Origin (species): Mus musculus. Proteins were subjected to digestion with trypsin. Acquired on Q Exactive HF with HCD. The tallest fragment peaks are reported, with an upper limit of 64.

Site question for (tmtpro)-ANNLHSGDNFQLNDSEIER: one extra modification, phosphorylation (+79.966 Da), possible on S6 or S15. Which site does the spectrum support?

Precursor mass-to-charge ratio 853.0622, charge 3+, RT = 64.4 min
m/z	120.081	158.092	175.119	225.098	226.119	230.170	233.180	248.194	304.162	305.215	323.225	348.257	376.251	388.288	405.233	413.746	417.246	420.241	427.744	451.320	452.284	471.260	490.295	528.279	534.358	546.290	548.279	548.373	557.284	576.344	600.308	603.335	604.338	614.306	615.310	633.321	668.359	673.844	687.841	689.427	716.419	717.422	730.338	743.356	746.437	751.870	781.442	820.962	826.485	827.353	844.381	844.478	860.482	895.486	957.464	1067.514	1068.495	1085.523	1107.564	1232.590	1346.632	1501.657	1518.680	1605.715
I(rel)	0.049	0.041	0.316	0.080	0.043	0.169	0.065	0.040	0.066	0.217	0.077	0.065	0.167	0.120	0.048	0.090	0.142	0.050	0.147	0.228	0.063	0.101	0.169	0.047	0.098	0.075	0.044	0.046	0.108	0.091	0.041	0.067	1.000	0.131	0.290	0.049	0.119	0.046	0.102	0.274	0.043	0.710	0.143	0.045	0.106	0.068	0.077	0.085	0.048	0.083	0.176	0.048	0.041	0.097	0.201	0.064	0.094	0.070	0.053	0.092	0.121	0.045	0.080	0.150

Localization to S15 is in line with b_8^2 at 557.284, b_9^2 at 614.306 and b_10^2 at 687.841; localization to S6 is not. The modification is placed on S15, which gives (tmtpro)-ANNLHSGDNFQLNDS(ph)EIER.

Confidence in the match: 0.99
Identified fragments:
604.338: b_3
717.422: b_4
175.119: y_1
615.310: y_5-H3PO4
689.427: a_4
305.215: tag ion
957.464: y_8-H3PO4
844.381: y_7-H3PO4
490.295: b_2
376.251: b_1
1605.715: y_14-H3PO4
427.744: b_5^2
730.338: y_6-H3PO4
417.246: y_3
614.306: b_9^2
1346.632: y_11-H3PO4
557.284: b_8^2
687.841: b_10^2
471.260: b_6^2
1232.590: y_10-H3PO4
576.344: a_3
225.098: int. HS
1518.680: y_13-H3PO4
546.290: y_4
1085.523: y_9-H3PO4
751.870: b_11^2
304.162: y_2
348.257: a_1
120.081: imm F
528.279: y_4-H2O
743.356: b_11-NH3^2
548.279: b_8-H2O^2
158.092: y_1-NH3